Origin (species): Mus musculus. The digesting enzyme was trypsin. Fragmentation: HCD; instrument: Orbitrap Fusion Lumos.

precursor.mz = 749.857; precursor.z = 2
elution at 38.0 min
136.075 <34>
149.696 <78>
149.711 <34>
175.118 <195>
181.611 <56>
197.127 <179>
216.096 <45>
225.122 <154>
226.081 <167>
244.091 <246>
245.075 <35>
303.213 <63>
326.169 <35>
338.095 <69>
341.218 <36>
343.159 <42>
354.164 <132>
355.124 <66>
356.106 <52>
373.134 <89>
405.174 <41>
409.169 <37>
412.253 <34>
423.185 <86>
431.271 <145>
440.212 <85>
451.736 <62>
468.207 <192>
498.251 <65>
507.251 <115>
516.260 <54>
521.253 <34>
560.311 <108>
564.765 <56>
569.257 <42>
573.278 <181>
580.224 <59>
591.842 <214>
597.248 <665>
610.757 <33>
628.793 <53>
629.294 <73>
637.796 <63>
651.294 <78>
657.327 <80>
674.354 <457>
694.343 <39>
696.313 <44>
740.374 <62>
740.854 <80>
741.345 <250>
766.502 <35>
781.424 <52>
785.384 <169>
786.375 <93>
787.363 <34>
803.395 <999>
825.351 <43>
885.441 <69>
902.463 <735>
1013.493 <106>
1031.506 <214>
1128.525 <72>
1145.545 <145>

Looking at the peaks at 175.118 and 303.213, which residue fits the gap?
The interval measures 128.095 and matches lysine (K), residue mass 128.095.

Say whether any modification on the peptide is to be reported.
Yes: cyclisation to pyroglutamate on the N-terminus.

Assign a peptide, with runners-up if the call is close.
1. (-18.01)-ELENEVENEQKR - good, 90%

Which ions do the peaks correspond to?
y1 175.118 | a2 197.127 | internal-EN-CO 216.096 | b2 225.122 | internal-EN-H2O 226.081 | internal-EN 244.091 | y2 303.213 | a3 326.169 | internal-NEV 343.159 | b3 354.164 | internal-ENE-H2O 355.124 | internal-ENE 373.134 | y3 431.271 | a4 440.212 | y7++ 451.736 | b4 468.207 | y8-H2O++ 507.251 | y8++ 516.260 | y4 560.311 | y9-NH3++ 564.765 | a5 569.257 | y9++ 573.278 | b5-NH3 580.224 | b5 597.248 | y10-H2O++ 628.793 | y10-H2O++ iso1 629.294 | y10++ 637.796 | y5-NH3 657.327 | y5 674.354 | y11++ 694.343 | b6 696.313 | parent-H2O++ 740.854 | parent-NH3++ 741.345 | y6-H2O 785.384 | y6-NH3 786.375 | y6 803.395 | b7 825.351 | y7-NH3 885.441 | y7 902.463 | y8-H2O 1013.493 | y8 1031.506 | y9-NH3 1128.525 | y9 1145.545

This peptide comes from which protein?
Myosin-4 (Myh4, Q5SX39), residues 1825 to 1836; it is shared, with other genes numbering 1.

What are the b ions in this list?
b2, b3, b4, b5, b6 and b7.

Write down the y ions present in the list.
y1, y2, y3, y4, y5, y6, y7, y8, y9, y10 and y11.